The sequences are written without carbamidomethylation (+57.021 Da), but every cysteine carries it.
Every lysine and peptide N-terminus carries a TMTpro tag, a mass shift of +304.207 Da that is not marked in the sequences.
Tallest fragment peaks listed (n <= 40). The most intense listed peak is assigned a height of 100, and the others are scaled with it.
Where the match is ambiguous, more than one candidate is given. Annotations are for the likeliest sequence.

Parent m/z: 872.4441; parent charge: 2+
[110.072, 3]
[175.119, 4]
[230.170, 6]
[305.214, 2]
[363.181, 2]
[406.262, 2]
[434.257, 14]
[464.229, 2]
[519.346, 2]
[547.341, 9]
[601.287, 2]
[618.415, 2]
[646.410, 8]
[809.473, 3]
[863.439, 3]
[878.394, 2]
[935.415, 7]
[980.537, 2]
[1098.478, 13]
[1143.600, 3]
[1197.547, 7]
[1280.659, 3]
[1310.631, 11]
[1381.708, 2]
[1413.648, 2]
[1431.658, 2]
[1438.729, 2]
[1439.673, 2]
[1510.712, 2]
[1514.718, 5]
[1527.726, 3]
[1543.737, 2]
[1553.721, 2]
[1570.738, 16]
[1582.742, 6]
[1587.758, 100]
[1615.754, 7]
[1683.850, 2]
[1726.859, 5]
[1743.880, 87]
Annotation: imm. H = 110.072 | y1 = 175.119 | cleaved tag = 305.214 | y3 = 363.181 | a1 = 406.262 | b1 = 434.257 | y4 = 464.229 | a2 = 519.346 | b2 = 547.341 | y5 = 601.287 | a3 = 618.415 | b3 = 646.410 | b4 = 809.473 | precursor-H2O^2 = 863.439 | y8 = 878.394 | y9 = 935.415 | b7 = 980.537 | y10 = 1098.478 | b8 = 1143.600 | y11 = 1197.547 | b9 = 1280.659 | y12 = 1310.631 | b10 = 1381.708 | b11 = 1438.729 | precursor = 1743.880
Possible peptides:
1. ELVYGGGYHTGMR, 99%
PTMs: only the fixed ones
Formula: C71[13C]7H119N19[15N]2O22S
Intensity explained: 55%
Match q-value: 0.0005
Order not shown by the fragments: none

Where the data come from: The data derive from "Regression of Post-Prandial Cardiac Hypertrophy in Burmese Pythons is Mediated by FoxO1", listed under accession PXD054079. Species of origin: Python bivittatus. Conditions of this sample: material: heart ventricle tissue; mixed: pooled feeding timepoints (TMT multiplex). The digestion used trypsin. Instrument | Q Exactive HF-X. Fragments with a clear isotope pattern were recalculated as singly charged ions.